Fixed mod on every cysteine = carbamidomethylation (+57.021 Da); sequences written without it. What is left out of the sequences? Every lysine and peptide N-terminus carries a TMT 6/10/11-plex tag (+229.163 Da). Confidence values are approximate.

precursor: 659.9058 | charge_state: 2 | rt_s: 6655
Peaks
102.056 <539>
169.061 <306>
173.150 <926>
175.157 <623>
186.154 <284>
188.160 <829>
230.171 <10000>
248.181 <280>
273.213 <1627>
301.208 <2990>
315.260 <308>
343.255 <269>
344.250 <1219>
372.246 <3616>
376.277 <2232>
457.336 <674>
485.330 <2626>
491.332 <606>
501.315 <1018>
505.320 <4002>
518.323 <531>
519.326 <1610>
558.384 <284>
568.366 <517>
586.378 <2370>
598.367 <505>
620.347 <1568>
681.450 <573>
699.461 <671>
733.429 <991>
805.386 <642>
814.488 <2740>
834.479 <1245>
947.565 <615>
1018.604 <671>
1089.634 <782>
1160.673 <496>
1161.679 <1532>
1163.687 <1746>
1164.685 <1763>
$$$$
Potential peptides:
- AALTIDEK 99%
Modifications: only the fixed ones; Monoisotopic mass: 1317.7910 Da; Precursor mass error: +4.6 ppm; Species: Bos taurus; Order taken from the database: none
Fragment assignments: 102.056 immonium E; 230.171 whole tag; 273.213 a1+; 301.208 b1+; 344.250 a2+; 372.246 b2+; 376.277 y1+; 457.336 a3+; 485.330 b3+; 505.320 y2+; 558.384 a4+; 568.366 b4-H2O+; 586.378 b4+; 620.347 y3+; 681.450 b5-H2O+; 699.461 b5+; 733.429 y4+; 814.488 b6+; 834.479 y5+; 947.565 y6+; 1018.604 y7+

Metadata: This sample is of Mus musculus origin. Experimental condition: material: pancreatic islets; extract: acyl-RAC palmitoylated protein enrichment. Protein digestion was performed with trypsin. Acquisition was done on Q Exactive HF.